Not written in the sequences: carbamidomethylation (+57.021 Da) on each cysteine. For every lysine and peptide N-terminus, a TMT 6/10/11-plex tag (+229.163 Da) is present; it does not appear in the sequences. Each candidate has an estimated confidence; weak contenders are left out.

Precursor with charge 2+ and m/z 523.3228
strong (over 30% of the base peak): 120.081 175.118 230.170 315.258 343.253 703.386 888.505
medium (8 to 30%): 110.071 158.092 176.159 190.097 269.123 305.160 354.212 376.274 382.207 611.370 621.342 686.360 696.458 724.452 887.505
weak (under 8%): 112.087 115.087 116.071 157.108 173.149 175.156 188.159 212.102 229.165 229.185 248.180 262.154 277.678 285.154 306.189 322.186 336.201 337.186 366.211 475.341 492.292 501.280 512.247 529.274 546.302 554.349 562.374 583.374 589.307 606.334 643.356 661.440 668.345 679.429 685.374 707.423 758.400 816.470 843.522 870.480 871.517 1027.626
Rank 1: IPNGIFR, very strong
PTMs: only the fixed ones; Monoisotopic mass: 1044.6283 Da; Mass error: +2.6 ppm; Cleavages seen: 6 of 6; Protein match: Multiple inositol polyphosphate phosphatase 1 (NEMVEDRAFT_v1g116296, A7SFD5); Location: 136-142; Measured neutral mass: 1044.631 Da; Order not shown by the fragments: none
Identified fragments:
230.170 → intact tag
703.386 → y6
343.253 → b1
315.258 → a1
175.118 → y1
120.081 → Imm-F
611.370 → b4
305.160 → y2-NH3
724.452 → b5
269.123 → internal-PNG
686.360 → y6-NH3
696.458 → a5
158.092 → y1-NH3
382.207 → internal-PNGI
112.087 → Imm-R-NH3
212.102 → internal-PN
322.186 → y2
606.334 → y5
492.292 → y4
589.307 → y5-NH3
583.374 → a4
157.108 → y1-H2O
285.154 → internal-NGI
554.349 → b3
871.517 → b6
529.274 → internal-PNGIF
707.423 → b5-NH3
843.522 → a6

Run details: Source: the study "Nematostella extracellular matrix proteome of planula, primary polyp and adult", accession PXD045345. Sample species: Nematostella vectensis. Experimental condition: material: decellularized mesoglea (extracellular matrix). Proteins were digested with trypsin. Tandem mass spectra were obtained on Q Exactive.